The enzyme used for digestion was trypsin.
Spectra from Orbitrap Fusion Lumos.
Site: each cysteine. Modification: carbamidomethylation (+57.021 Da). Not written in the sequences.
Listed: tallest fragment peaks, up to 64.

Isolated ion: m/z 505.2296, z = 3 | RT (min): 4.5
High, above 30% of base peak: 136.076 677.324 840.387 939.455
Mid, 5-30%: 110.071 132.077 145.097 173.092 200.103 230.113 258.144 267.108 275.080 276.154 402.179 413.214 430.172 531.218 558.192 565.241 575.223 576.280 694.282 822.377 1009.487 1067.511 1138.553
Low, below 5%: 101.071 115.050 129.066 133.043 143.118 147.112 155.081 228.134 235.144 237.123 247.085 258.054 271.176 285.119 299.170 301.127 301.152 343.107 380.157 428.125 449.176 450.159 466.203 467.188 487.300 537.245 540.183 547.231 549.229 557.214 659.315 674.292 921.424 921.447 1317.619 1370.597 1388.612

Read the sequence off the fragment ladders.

With m/z 505.2296 and charge 3+, the precursor has a neutral mass of 1512.667 Da.

The y series is read from the C-terminus and starts from water plus a proton (19.018):
y1 147.112: +128.094 = K
y2 276.154: +129.042 = E
y3 413.214: +137.060 = H
y4 576.280: +163.066 = Y
y5 677.324: +101.044 = T
y6 840.387: +163.063 = Y
y7 939.455: +99.068 = V
y ion 1067.511: +128.056 = tentatively Q, or A + G, order unknown
y ion 1138.553: +71.042 = A
Spacing between the final y ion and MH+: 375.12 = a gap of unknown composition

From a start of one proton (1.007), the b ions read from the N-terminal end:
b2 275.080: +274.073 = tentatively C(+57.02) + N, order unknown
b ion 575.223: +300.143 = a gap of unknown composition
b ion 674.292: +99.069 = V

From b 275.080, y 1138.553 and the neutral mass: 101.05 = T

Result: <gap 274.073>TA<gap 128.056>VYTYHEK, incomplete where a mass is shown.

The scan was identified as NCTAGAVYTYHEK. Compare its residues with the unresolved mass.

- NC[Carbamidomethyl]: calculated 274.074, observed 274.073
- GA: calculated 128.059, observed 128.056
Its calculated mass is 1512.667 Da, and the precursor gives 1512.667.

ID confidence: almost certain, 99%
Peak assignments: 101.071: internal AG-CO; 110.071: imm(H); 129.066: internal AG; 133.043: imm(C(cam)); 136.076: imm(Y); 145.097: internal TA-CO; 147.112: y1; 155.081: internal TA-H2O; 173.092: internal TA; 200.103: internal AGA; 228.134: internal GAV; 230.113: internal TAG; 247.085: a2; 258.054: b2-NH3; 258.144: y2-H2O; 267.108: internal HE; 275.080: b2; 276.154: y2; 299.170: internal AGAV; 301.127: internal YH; 301.152: internal TAGA; 402.179: internal TYH; 413.214: y3; 430.172: internal YHE; 531.218: internal TYHE; 547.231: a6; 557.214: b6-H2O; 558.192: b6-NH3; 565.241: internal YTYH; 575.223: b6; 576.280: y4; 659.315: y5-H2O; 674.292: b7; 677.324: y5; 822.377: y6-H2O; 840.387: y6; 921.447: y7-H2O; 939.455: y7; 1067.511: y9; 1138.553: y10